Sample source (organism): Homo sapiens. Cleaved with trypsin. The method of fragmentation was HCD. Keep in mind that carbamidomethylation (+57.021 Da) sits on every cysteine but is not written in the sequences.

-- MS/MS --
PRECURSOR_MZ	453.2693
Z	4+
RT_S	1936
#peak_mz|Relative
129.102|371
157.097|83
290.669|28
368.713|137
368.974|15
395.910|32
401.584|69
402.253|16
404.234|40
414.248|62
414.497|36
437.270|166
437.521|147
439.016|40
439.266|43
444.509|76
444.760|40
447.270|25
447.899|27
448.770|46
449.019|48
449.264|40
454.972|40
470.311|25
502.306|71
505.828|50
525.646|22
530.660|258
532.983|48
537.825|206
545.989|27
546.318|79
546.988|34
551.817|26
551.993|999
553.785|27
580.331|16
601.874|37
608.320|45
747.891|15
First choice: GVGTRHKALIRIM[Oxidation]VSR (confidence 90%)
Theoretical neutral mass: 1809.0519 Da | Taxon: Homo sapiens | Stretches of unproven order: T4-R5, L9-S15
Fragment annotation:
- 129.102: a_2
- 157.097: b_2
- 368.713: b_7 2+
- 401.584: y_10 3+
- 404.234: b_8 2+
- 414.248: y_14 4+
- 414.497: y_14 4+ isotope
- 437.270: p-CH4SO 4+
- 437.521: p-CH4SO 4+ isotope
- 439.016: y_15 4+
- 439.266: y_15 4+ isotope
- 447.270: y_11 3+
- 448.770: p-H2O 4+
- 449.019: p-H2O 4+ isotope
- 470.311: y_8-CH4SO 2+
- 502.306: y_8 2+
- 505.828: y_9-CH4SO 2+
- 532.983: y_13 3+
- 537.825: y_9 2+
- 545.989: b_15 3+
- 551.993: y_14 3+
- 580.331: a_6
- 601.874: y_10 2+
- 608.320: b_6